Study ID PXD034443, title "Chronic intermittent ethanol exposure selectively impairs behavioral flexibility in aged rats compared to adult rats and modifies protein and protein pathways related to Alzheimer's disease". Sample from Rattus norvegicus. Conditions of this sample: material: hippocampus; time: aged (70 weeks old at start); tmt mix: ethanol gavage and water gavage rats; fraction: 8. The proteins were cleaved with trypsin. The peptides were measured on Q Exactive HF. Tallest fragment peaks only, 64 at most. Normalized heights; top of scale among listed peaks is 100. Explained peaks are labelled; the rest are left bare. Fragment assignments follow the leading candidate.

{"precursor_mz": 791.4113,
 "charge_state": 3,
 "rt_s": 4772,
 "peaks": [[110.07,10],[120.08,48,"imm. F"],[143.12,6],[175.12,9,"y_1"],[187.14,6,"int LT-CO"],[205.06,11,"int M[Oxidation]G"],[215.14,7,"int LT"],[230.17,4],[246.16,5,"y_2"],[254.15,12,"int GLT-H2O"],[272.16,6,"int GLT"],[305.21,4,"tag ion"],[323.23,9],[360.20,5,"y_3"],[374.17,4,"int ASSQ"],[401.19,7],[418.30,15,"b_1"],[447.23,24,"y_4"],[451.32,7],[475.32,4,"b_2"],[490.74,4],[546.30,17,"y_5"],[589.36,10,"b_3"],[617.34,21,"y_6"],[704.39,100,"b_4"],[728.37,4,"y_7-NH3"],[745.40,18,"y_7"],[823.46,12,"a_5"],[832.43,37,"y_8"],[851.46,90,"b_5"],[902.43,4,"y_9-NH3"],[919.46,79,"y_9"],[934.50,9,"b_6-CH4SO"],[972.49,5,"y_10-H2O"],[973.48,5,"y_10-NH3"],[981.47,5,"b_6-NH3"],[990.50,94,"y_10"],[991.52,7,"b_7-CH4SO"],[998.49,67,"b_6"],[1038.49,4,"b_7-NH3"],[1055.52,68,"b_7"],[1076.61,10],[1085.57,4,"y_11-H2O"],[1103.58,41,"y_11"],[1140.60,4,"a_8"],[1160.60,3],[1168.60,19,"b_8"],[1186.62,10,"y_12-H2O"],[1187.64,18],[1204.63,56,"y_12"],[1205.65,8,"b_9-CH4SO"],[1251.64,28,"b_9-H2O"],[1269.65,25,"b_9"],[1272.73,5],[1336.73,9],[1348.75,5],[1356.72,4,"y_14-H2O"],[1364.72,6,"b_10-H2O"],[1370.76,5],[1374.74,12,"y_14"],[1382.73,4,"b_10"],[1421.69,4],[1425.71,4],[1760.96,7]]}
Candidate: [TMTpro]-LGNDFM[Oxidation]GLTLASSQAVSNAR
Confidence: 0.99
Competing matches: none close
Monoisotopic mass: 2371.2126 Da
Backbone bonds with an ion: 19 of 19
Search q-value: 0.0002